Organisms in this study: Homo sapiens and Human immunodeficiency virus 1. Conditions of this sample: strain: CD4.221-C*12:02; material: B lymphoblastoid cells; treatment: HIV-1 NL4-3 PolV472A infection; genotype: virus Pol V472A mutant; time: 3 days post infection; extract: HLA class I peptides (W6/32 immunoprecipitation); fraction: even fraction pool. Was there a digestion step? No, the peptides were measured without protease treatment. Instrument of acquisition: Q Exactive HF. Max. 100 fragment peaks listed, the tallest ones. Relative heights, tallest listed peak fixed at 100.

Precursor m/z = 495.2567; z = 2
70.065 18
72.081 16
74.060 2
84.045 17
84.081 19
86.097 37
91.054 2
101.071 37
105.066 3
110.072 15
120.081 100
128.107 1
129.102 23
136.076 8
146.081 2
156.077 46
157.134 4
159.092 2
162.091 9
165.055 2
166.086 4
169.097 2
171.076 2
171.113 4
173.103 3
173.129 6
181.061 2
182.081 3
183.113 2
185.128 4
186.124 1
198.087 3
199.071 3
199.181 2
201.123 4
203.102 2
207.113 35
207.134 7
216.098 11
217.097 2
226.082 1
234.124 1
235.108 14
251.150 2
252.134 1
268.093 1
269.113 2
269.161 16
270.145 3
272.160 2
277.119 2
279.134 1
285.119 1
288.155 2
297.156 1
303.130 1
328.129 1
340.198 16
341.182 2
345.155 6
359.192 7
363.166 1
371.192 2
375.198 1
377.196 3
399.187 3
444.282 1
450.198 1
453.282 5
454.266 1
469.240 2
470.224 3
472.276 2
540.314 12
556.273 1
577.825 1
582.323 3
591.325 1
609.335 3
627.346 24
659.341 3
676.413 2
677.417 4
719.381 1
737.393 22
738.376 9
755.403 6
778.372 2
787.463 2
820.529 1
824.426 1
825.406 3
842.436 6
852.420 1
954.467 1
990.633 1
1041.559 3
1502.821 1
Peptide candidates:
  FSQSSLALH [secure, 99%]
PTMs: none; Matched intensity: 71%; Bonds covered: 8 of 8; Protein: Homeobox protein MOX-2 (MEOX2, P50222); Protein positions: 22-30; Species: Homo sapiens; Residues whose order the peaks leave open: none
Ions assigned:
84.045 imm(Q-NH3)
86.097 imm(L/I)
101.071 imm(Q)
110.072 imm(H)
120.081 imm(F)
156.077 y1
157.134 int(LA-CO)
173.129 int(SL-CO)
183.113 int(SL-H2O)
185.128 int(LA)
198.087 int(SQ-H2O)
201.123 int(SL)
207.113 a2
216.098 int(SQ)
217.097 b2-H2O
235.108 b2
251.150 y2-H2O
269.161 y2
270.145 int(SSL-H2O)
272.160 int(SLA)
285.119 int(SQS-H2O)
288.155 int(SSL)
303.130 int(SQS)
340.198 y3
345.155 b3-H2O
359.192 int(SSLA)
363.166 b3
450.198 b4
453.282 y4
540.314 y5
609.335 y6-H2O
627.346 y6
737.393 y7-H2O
738.376 y7-NH3
755.403 y7
824.426 y8-H2O
825.406 y8-NH3
842.436 y8